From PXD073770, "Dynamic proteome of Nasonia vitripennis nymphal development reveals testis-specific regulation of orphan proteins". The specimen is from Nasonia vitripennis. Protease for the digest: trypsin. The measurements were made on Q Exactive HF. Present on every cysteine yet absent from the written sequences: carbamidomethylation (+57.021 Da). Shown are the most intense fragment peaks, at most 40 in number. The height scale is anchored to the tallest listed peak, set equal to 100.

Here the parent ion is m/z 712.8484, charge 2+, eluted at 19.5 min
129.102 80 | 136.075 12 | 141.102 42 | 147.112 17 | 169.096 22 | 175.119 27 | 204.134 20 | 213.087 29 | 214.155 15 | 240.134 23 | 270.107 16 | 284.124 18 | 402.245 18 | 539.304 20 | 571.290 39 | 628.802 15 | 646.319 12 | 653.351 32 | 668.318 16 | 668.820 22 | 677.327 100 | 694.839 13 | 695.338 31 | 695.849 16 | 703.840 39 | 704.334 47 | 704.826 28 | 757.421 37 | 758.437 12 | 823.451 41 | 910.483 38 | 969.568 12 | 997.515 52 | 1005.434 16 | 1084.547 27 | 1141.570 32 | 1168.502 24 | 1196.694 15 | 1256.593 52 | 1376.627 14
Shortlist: {"APDGSSSGLNHNLR": "very strong"}
Chemical formula: C57H93N21O22
Theoretical neutral mass: 1423.6804 Da
Cleavages seen: 11 of 13
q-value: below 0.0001
From protein: Microtubule-actin cross-linking factor 1 (A0A7M7Q4I4)
Protein positions: 7067-7080
Protein's organism: Nasonia vitripennis
Residues whose order the peaks leave open: G8-L9, N12-L13
Marked peaks: a2 (141.102), b2 (169.096), y1 (175.119), internal PD (213.087), internal PDG (270.107), b3 (284.124), y3 (402.245), y4 (539.304), y11^2+ (571.290), y12^2+ (628.802), y5 (653.351), y13-18^2+ (668.318), y13-17^2+ (668.820), y13^2+ (677.327), precursor-18^2+ (703.840), precursor-17^2+ (704.334), y7 (823.451), y8 (910.483), y9 (997.515), b11-18 (1005.434), y10 (1084.547), y11 (1141.570), y12 (1256.593)